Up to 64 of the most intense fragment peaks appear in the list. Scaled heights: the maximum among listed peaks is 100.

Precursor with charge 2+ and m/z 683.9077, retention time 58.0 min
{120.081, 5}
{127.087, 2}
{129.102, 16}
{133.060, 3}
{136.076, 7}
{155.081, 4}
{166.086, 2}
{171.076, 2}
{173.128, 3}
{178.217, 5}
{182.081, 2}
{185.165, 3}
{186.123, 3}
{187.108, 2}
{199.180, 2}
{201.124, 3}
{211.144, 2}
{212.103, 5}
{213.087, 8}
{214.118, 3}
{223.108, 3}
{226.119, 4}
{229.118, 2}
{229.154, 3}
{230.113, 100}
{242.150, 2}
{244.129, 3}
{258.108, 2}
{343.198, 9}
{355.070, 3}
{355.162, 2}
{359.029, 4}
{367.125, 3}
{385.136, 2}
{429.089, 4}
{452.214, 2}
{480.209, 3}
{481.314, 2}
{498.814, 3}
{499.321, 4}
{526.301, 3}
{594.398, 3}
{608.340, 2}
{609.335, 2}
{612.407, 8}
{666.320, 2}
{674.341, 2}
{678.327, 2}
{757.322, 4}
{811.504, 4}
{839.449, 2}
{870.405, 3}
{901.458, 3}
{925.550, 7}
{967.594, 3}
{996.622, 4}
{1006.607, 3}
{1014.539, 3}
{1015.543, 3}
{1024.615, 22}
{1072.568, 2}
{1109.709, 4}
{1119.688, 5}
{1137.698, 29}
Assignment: LGKVTIAQGGVLPN
Match probability: 99%
Molecular formula: C61H107N17O18; Monoisotopic mass: 1365.7980 Da; Intensity explained: 63%; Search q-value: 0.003; Measured neutral mass: 1365.801 Da
Explained peaks: 133.06 is y1 | 173.13 is int. VT-CO | 186.12 is int. GK | 201.12 is int. VT | 211.14 is int. LP | 212.10 is y2-H2O | 213.09 is y2-NH3 | 214.12 is int. GGV | 230.11 is y2 | 343.20 is y3 | 481.31 is b5-H2O | 499.32 is b5 | 594.40 is b6-H2O | 612.41 is b6 | 811.50 is b8 | 925.55 is b10 | 996.62 is a11 | 1006.61 is b11-H2O | 1024.62 is b11 | 1109.71 is a12 | 1119.69 is b12-H2O | 1137.70 is b12

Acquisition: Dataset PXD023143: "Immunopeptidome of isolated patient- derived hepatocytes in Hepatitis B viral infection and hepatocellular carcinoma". The material is from Homo sapiens. The sample: extract: HLA-I bound peptides (immunoprecipitation). Protease: none. Run on Orbitrap Fusion Lumos, fragmented with HCD.